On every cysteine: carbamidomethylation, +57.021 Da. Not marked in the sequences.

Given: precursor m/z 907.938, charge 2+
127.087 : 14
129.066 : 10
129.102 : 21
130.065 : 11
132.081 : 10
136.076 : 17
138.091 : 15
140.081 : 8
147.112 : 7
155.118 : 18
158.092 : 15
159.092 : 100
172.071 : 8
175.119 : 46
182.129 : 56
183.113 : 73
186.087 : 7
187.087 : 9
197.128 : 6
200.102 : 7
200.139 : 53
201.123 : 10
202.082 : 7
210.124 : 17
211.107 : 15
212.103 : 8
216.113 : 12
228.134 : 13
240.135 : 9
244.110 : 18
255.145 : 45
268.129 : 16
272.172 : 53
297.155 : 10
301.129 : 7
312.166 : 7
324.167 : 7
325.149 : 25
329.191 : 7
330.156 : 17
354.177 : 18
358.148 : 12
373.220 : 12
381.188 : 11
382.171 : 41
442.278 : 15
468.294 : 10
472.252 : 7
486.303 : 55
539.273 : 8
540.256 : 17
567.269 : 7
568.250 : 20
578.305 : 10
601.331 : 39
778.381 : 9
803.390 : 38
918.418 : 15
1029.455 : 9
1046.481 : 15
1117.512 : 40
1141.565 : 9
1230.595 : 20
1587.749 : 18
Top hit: QVGGGWLAQDSDDLTPR (prob. 0.99)
Modifications: none; Elemental formula: C77H119N23O28; Monoisotopic mass: 1813.8595 Da; Intensity explained: 63%; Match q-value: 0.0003; Measured neutral mass: 1813.861 Da; Order not shown by the fragments: Q1-V2, G3-W6, S11-D12
Interpreted peaks: 158.092: y1-NH3, 159.092: W immonium, 172.071: GGG internal, 175.119: y1, 200.102: AQ internal, 200.139: a2, 210.124: b2-H2O, 211.107: b2-NH3, 216.113: GW-CO internal, 228.134: b2, 244.110: GW internal, 255.145: y2-NH3, 268.129: b3-NH3, 272.172: y2, 301.129: GGW internal, 324.167: b4-H2O, 325.149: b4-NH3, 373.220: y3, 381.188: b5-H2O, 382.171: b5-NH3, 468.294: y4-H2O, 486.303: y4, 567.269: b6-H2O, 568.250: b6-NH3, 601.331: y5, 803.390: y7, 918.418: y8, 1029.455: y9-NH3, 1046.481: y9, 1117.512: y10, 1230.595: y11, 1587.749: y15

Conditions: Proteolytic enzyme: trypsin. Peptide fragmentation: HCD.